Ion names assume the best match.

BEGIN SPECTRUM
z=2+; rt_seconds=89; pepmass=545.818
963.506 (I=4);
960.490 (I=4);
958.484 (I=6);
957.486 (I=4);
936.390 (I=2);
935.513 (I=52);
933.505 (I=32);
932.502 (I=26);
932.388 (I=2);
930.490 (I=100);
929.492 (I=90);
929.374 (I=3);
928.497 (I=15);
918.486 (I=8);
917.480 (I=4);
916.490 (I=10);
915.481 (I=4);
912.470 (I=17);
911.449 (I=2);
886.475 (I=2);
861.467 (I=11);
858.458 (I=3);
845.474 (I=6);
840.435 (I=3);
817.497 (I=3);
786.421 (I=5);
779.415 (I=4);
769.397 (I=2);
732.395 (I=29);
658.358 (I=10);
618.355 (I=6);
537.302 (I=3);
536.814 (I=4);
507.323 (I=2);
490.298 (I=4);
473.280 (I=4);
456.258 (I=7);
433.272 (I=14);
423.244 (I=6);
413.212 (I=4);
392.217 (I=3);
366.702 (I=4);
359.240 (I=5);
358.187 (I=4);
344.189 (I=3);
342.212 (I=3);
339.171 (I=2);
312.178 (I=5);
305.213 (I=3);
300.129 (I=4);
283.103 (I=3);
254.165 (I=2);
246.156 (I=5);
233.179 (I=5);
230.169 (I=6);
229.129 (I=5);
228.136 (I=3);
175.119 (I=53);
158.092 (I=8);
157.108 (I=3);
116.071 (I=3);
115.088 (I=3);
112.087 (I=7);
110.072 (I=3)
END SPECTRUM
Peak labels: imm R-NH3 (112.087), y1-H2O (157.108), y1-NH3 (158.092), y1 (175.119), y2-NH3 (229.129), y2 (246.156), tag ion (305.213), y3-NH3 (342.212), y3 (359.240), b2 (433.272), b3 (490.298), precursor-H2O^2+ (536.814), precursor-NH3^2+ (537.302), y8 (658.358), b7 (732.395), b8 (845.474)
Best candidate: [TMTpro]-GAGGGGALAR (prob. 0.98)
Explained intensity: 24%
Bonds covered: 5 of 9
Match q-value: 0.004
From protein: Latent-transforming growth factor beta-binding protein 3 (LTBP3, Q9NS15)
Residues: 50-59
Taxon: Homo sapiens
Precursor neutral mass: 1089.621 Da
Stretches of unproven order: G1-A2, G4-A7

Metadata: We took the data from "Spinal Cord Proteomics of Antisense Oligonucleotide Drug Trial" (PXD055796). The sample under study is from Homo sapiens. The sample: run type: fraction series; material: spinal cord tissue; extract: high-pH reversed-phase peptide fraction; fraction: 56. Digestion was done with trypsin. For these measurements the instrument was Orbitrap Astral and fragmentation was done by HCD.